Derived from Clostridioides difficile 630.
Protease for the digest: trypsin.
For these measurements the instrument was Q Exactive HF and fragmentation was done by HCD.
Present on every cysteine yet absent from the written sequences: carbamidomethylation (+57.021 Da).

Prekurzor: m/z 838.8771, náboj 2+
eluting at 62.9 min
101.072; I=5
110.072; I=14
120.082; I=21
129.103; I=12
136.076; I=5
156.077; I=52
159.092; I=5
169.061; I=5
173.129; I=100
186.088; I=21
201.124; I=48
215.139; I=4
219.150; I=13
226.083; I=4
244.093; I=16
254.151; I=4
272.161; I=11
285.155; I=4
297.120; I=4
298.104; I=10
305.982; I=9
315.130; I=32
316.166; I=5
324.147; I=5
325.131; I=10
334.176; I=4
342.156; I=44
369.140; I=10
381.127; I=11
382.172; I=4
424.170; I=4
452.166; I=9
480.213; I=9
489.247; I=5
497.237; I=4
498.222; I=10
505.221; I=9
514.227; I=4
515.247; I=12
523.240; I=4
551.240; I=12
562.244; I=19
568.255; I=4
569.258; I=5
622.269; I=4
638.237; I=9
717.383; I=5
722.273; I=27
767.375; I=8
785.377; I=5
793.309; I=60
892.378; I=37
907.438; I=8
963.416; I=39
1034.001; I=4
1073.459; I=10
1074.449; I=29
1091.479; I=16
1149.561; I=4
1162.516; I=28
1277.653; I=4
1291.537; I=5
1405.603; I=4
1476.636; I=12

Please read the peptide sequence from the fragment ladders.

Precursor: m/z 838.8771; charge: 2+; neutral mass: 1675.740 Da.

Reading from the C-terminal end, the y series starts at water plus a proton (19.018):
y1 156.077: +137.059 = H
y2 342.156: +186.079 = W
y3 505.221: +163.065 = Y
y4 562.244: +57.023 = G
y5 722.273: +160.029 = C(+57.02)
y6 793.309: +71.036 = A
y7 892.378: +99.069 = V
y8 963.416: +71.038 = A
y9 1091.479: +128.063 = Q
y10 1162.516: +71.037 = A
y12 1405.603: +243.087 = a gap that could be D + Q, or E + N, or G + W
y13 1476.636: +71.033 = A
Step from the final y ion to the whole peptide (MH+): 200.11 = a gap that could be L/I + S, or T + V

Beginning at a proton (1.007), read the b ions from the N-terminus:
b2 201.124: +200.117 = a gap that could be L/I + S, or T + V
b3 272.161: +71.037 = A
b5 515.247: +243.086 = a gap that could be D + Q, or E + N, or G + W
b? 785.377: +270.130 = a gap that could be N + R

What the steps support is [200.117]A[243.086]AQAVACGYWH; they leave the rest open.

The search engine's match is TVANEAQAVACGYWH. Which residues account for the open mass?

200.117: TV, 200.116 by calculation
243.086: NE, 243.086 by calculation
Total: 1675.741 Da calculated, 1675.740 Da from the precursor.

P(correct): 99%
What each peak is:
* 101.072 = Q immonium
* 110.072 = H immonium
* 136.076 = Y immonium
* 156.077 = y1
* 159.092 = W immonium
* 173.129 = a2
* 186.088 = AN internal
* 201.124 = b2
* 226.083 = NE-H2O internal
* 244.093 = NE internal
* 254.151 = b3-H2O
* 272.161 = b3
* 285.155 = VAN internal
* 297.120 = ANE-H2O internal
* 315.130 = ANE internal
* 324.147 = y2-H2O
* 342.156 = y2
* 497.237 = b5-H2O
* 498.222 = b5-NH3
* 505.221 = y3
* 515.247 = b5
* 562.244 = y4
* 569.258 = b6-NH3
* 722.273 = y5
* 767.375 = b8-H2O
* 785.377 = b8
* 793.309 = y6
* 892.378 = y7
* 963.416 = y8
* 1074.449 = y9-NH3
* 1091.479 = y9
* 1162.516 = y10
* 1405.603 = y12
* 1476.636 = y13